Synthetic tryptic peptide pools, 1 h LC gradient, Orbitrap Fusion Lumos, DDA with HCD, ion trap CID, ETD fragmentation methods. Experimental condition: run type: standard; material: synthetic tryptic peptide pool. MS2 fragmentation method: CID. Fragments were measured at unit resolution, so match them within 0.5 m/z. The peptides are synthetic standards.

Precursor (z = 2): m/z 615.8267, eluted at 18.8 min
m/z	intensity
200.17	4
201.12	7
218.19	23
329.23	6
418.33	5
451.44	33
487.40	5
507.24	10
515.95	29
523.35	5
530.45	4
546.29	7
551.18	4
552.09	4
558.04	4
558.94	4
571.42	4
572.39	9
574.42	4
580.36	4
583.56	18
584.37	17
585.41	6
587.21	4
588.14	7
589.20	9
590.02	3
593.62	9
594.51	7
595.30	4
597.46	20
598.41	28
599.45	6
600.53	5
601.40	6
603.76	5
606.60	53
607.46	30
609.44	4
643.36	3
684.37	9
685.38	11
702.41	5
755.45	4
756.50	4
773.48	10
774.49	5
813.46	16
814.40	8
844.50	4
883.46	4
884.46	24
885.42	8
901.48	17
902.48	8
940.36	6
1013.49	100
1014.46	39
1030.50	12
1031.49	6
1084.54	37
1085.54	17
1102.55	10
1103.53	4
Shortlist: {"SLEGAARGAAEAK": 0.99}
Modified residues: none
Elemental formula: C50H87N17O19
Calculated mass: 1229.6364 Da
Explained intensity: 66%
Bonds covered: 11 of 12
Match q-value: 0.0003
Precursor neutral mass: 1229.639 Da
Residues whose order the peaks leave open: G8-A9
Ion assignments:
y2: 218.19
y4: 418.33
y6: 546.29
y7: 702.41
y8: 773.48
y9: 844.50
y10: 901.48
y10^2: 451.44
y11: 1030.50
y11^2: 515.95
y12^2: 572.39
b7: 685.38
b9: 813.46
b10: 884.46
b11: 1013.49
b12: 1084.54
y2-H2O: 200.17
y3-H2O: 329.23
y7-H2O: 684.37
y8-H2O: 755.45
y8-NH3: 756.50
y10-H2O: 883.46
precursor-H2O^2: 606.60
y8 M+1: 774.49
b9 M+1: 814.40
b10 M+1: 885.42
y10 M+1: 902.48
b11 M+1: 1014.46
y11 M+1: 1031.49
b12 M+1: 1085.54